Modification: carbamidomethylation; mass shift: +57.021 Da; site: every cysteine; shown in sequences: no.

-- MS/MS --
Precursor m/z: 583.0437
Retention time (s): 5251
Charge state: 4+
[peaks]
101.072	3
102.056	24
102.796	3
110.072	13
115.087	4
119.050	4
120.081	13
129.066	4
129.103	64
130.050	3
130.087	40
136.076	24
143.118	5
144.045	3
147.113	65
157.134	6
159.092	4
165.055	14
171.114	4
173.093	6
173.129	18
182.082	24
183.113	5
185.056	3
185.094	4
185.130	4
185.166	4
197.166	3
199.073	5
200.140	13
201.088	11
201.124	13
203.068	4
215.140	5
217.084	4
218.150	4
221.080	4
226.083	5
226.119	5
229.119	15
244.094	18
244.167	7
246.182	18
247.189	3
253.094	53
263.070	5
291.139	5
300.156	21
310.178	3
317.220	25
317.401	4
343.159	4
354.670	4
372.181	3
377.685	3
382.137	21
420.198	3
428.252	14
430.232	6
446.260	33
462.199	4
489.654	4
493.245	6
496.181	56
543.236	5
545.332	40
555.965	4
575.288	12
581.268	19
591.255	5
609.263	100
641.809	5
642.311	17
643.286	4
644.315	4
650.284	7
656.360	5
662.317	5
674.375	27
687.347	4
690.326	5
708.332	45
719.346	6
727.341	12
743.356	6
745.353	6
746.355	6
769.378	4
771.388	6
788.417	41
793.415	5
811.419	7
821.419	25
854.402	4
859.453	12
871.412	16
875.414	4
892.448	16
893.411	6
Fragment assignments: y1 +K 147.113, y2 +V 246.182, y3 +A 317.220, y4 +E 446.260, y5 +V 545.332, y6 +E 674.375, y7 +N 788.417, y8 +A 859.453, y8 2+ 430.232, y13 2+ 719.346, y15 2+ +IA 811.419, b2 +DH 253.094, b3 +E 382.137, b4 +N 496.181, b5 +I 609.263, b6 +V 708.332, b6 2+ 354.670, b7 +I 821.419, b8 +A 892.448, b11 2+ +KM[+15.9949]D 641.809, y1-H2O 129.103, y1-NH3 130.087, y4-H2O 428.252, y6-H2O 656.360, y7-NH3 771.388, y13-CH4SO 2+ 687.347, y14-NH3 2+ 746.355, b5-H2O 591.255, b6-H2O 690.326, b10-H2O 2+ 575.288, b13-NH3 2+ 727.341, a5 581.268, AV-CO internal 143.118, IA-CO internal 157.134, AV internal 171.114, TA internal 173.093, DS-H2O internal 185.056, IA internal 185.130, AK internal 200.140, EA internal 201.088, EV-CO internal 201.124, DS internal 203.068, EN-H2O internal 226.083, EV internal 229.119, EN internal 244.094, M[+15.9949]D internal 263.070, VEA internal 300.156, NEV internal 343.159, Imm-E 102.056, Imm-H 110.072
Plausible peptides:
* DHENIVIAKM[+15.9949]DSTANEVEAVK (0.99)
Modifications: oxidation on M10
Elemental formula: C97H161N27O37S
Theoretical neutral mass: 2328.1267 Da
Mass error: +8.1 ppm
Intensity explained: 76%
Cleavages seen: 16 of 20
Protein: Protein disulfide-isomerase (P4HB, P07237)
Residues: 416-436
Measured neutral mass: 2328.146 Da
Residues whose order the peaks leave open: D1-H2, K9-D11, S12-T13

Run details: The sample was sourced from Homo sapiens. Sample conditions: method: Q Exactive, LC-MS/MS. Proteins were digested with trypsin. Fragmentation method: HCD.